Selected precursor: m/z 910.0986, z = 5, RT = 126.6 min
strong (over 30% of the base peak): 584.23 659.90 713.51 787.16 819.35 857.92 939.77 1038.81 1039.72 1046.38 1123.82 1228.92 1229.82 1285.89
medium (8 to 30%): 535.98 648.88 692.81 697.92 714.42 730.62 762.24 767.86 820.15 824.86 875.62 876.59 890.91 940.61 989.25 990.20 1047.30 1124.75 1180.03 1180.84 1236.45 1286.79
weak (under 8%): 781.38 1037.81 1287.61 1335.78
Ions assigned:
1038.81  y16++
692.81  y16+++
730.62  y17+++ +I
1123.82  y18++ +G
787.16  y19+++ +L
1228.92  y20++ +P
1285.89  y21++ +N
535.98  b4++
584.23  b5++ +P
648.88  b6++ +E
713.51  b7++ +E
875.62  b10++ +PNI
939.77  b11++ +Q
989.25  b12++ +V
1046.38  b13++ +N
1236.45  b17++
762.24  y7+ or b8++
819.35  b9++ or y20+++
1180.03  b16++ or y19++
Best candidate: [+304.2071]-VYK[+304.2071]APEEPNIQVNPLGIPVNSK[+304.2071]EPEEVATC[+57.0215]VGR, very high
Precursor error: -3.4 ppm
Bond coverage: 12 of 32
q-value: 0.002
Protein match: Cell surface glycoprotein MUC18 (MCAM, P43121)
Residues: 132-164
Taxon: Homo sapiens
Neutral mass: 4545.457 Da
Residues the ladder does not order: V1-A4, P8-I10, P18-R33

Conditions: The sample analysed here came from Homo sapiens. Sample details: strain: HEK293A; material: cells; extract: streptavidin pulldown of biotinylated proteins; multiplexed conditions: Galphaq(Q209L)-TurboID, Galphaq(wild type)-TurboID, TurboID-CaaX control. Peptides were generated by digestion with trypsin. The spectra come from Orbitrap Fusion, and fragmentation was by CID. Fragments were measured at unit resolution, so match them within 0.5 m/z.